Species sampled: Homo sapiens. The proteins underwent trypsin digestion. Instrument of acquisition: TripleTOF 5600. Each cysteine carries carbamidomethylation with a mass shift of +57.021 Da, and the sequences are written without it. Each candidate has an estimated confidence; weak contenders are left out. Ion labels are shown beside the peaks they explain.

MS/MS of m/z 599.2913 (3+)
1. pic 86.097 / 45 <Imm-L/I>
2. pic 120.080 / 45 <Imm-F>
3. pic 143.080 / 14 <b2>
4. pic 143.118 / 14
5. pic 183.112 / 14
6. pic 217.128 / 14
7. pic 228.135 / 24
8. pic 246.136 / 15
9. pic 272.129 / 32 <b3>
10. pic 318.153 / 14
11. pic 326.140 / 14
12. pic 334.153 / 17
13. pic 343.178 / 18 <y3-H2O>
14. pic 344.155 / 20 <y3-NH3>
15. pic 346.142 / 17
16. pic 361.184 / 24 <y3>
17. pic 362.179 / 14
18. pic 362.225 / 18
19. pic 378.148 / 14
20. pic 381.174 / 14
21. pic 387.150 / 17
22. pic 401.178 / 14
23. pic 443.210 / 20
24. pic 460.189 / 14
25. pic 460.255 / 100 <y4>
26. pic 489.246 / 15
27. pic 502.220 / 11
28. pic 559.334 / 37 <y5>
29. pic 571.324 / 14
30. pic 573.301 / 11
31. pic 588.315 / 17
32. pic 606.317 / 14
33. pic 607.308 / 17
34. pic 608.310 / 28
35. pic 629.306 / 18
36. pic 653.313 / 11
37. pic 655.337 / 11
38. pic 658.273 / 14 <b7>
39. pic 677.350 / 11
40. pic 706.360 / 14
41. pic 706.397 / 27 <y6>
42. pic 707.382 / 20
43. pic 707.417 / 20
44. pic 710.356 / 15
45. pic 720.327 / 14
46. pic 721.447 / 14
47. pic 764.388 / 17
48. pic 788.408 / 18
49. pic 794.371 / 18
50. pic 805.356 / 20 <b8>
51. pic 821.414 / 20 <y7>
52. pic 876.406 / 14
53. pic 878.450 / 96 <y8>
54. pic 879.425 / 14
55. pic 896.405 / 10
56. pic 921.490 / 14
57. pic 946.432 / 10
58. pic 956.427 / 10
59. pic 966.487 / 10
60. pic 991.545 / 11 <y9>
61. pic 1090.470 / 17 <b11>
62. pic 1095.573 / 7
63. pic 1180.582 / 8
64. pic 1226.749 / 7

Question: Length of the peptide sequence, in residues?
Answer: The peptide has 17 residues.

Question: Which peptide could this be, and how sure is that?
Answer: AAEVGDDFLGDFVVGER, firm

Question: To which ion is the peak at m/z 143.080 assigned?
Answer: m/z 143.080 = b2; the first 2 residues (AA), charge 1+.

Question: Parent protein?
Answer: CAP-Gly domain-containing linker protein 2 (CLIP2, Q9UDT6), residues 68 to 84.

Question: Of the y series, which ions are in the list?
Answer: y3, y4, y5, y6, y7, y8 and y9.

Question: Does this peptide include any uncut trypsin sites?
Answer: Missed sites: 0.